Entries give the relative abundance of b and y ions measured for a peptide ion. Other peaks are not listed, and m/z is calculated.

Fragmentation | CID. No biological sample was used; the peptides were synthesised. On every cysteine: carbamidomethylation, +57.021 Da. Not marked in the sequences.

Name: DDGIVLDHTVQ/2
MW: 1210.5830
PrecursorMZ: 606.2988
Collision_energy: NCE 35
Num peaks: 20
231.061 3 b2
288.083 10 b3
401.167 26 b4
462.761 2 y8++
484.251 10 y4
491.272 6 y9++
500.235 20 b5
533.264 7 b10++
548.785 14 y10++
599.278 11 y5
613.319 2 b6
712.362 33 y6
728.346 2 b7
811.431 70 y7
865.405 2 b8
924.515 1 y8
966.453 6 b9
981.536 3 y9
1065.521 100 b10
1096.563 1 y10

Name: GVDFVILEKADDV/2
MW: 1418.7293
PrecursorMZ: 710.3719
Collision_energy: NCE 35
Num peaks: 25
233.113 7 y2
272.124 3 b3
348.140 4 y3
419.193 12 b4
501.287 4 b9++
518.261 27 b5
536.805 7 b10++
547.272 32 y5
574.814 1 y10++
594.319 9 b11++
631.345 30 b6
632.327 11 y11++
651.832 100 b12++
676.315 37 y6
681.861 7 y12++
744.429 30 b7
789.399 35 y7
873.472 34 b8
902.483 46 y8
1001.551 25 y9
1072.604 21 b10
1148.620 3 y10
1187.631 29 b11
1263.647 3 y11
1302.658 10 b12

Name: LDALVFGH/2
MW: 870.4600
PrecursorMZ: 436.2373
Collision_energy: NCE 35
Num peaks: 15
156.077 4 y1
213.098 5 y2
229.118 44 b2
230.121 4 y4++
300.155 33 b3
322.182 5 y6++
360.167 59 y3
379.695 2 y7++
413.239 37 b4
459.235 100 y4
512.308 34 b5
572.319 30 y5
643.356 83 y6
659.376 5 b6
758.383 11 y7

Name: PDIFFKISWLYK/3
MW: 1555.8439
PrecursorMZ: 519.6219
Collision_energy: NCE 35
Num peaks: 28
213.087 26 b2
310.176 8 y2
326.171 13 b3
348.689 2 y5++
374.705 4 b6++
405.231 15 y6++
423.260 8 y3
431.247 19 b7++
469.279 9 y7++
473.239 12 b4
474.763 9 b8++
542.813 12 y8++
567.803 3 b9++
609.340 16 y4
616.347 51 y9++
620.308 18 b5
624.345 4 b10++
672.889 98 y10++
696.372 57 y5
705.876 2 b11++
730.403 100 y11++
748.403 22 b6
809.456 37 y6
861.487 2 b7
937.551 3 y7
948.519 1 b8
1084.619 2 y8
1247.682 2 b10

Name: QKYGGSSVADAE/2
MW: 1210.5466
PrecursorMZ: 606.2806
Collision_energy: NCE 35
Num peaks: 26
219.098 51 y2
257.161 4 b2
334.124 37 y3
354.669 3 b7++
404.203 7 b8++
405.162 63 y4
420.224 17 b3
439.722 3 b9++
477.246 7 b4
497.235 78 b10++
504.230 30 y5
532.754 78 b11++
534.267 13 b5
542.251 16 y11++
591.262 29 y6
621.299 12 b6
678.294 9 y7
708.331 8 b7
735.316 16 y8
792.337 41 y9
807.400 61 b8
878.437 46 b9
955.400 100 y10
993.464 68 b10
1064.501 25 b11
1083.495 4 y11

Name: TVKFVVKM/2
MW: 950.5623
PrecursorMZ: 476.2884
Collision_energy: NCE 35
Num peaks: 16
150.058 26 y1
201.123 24 b2
238.647 7 b4++
278.153 37 y2
288.181 2 b5++
329.218 9 b3
376.230 66 y6++
377.222 14 y3
401.763 100 b7++
425.765 8 y7++
575.355 16 b5
623.359 39 y5
674.424 96 b6
751.453 76 y6
802.519 63 b7
850.522 1 y7

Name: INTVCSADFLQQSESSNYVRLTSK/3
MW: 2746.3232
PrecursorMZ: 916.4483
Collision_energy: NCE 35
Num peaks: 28
329.182 2 b3
428.250 2 b4
588.281 1 b5
604.378 1 y5
642.333 1 y11++
675.313 2 b6
685.849 2 y12++
703.446 2 y6
746.350 2 b7
749.878 2 y13++
813.908 4 y14++
861.377 4 b8
866.509 2 y7
870.450 8 y15++
943.984 11 y16++
980.552 1 y8
1001.497 15 y17++
1008.445 1 b9
1037.016 14 y18++
1080.532 35 y19++
1121.530 2 b10
1154.616 2 y10
1160.547 100 y20++
1210.082 30 y21++
1249.588 2 b11
1260.605 34 y22++
1301.116 2 b23++
1317.627 3 y23++

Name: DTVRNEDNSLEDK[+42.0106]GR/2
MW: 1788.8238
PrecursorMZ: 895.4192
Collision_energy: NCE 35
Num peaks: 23
402.246 47 y3
472.251 6 b4
517.273 11 y4
586.294 2 b5
646.315 3 y5
715.337 18 b6
737.848 2 y12++
759.400 4 y6
787.382 2 y13++
830.364 73 b7
837.906 100 y14++
846.432 6 y7
944.407 5 b8
960.474 80 y8
1031.439 2 b9
1075.501 13 y9
1144.523 3 b10
1204.544 3 y10
1273.566 20 b11
1318.587 11 y11
1388.592 52 b12
1558.698 2 b13
1615.719 4 b14

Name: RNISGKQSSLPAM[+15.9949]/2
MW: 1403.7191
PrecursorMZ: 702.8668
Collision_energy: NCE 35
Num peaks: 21
237.090 3 y2
271.151 1 b2
334.143 38 y3
384.235 2 b3
447.227 3 y4
471.267 3 b4
511.253 1 y10++
528.289 3 b5
536.299 2 b10++
567.795 2 y11++
584.825 4 b11++
620.344 13 b12++
621.291 3 y6
656.384 9 b6
749.350 3 y7
784.442 6 b7
871.474 3 b8
934.466 2 y9
958.506 4 b9
1021.498 1 y10
1071.591 100 b10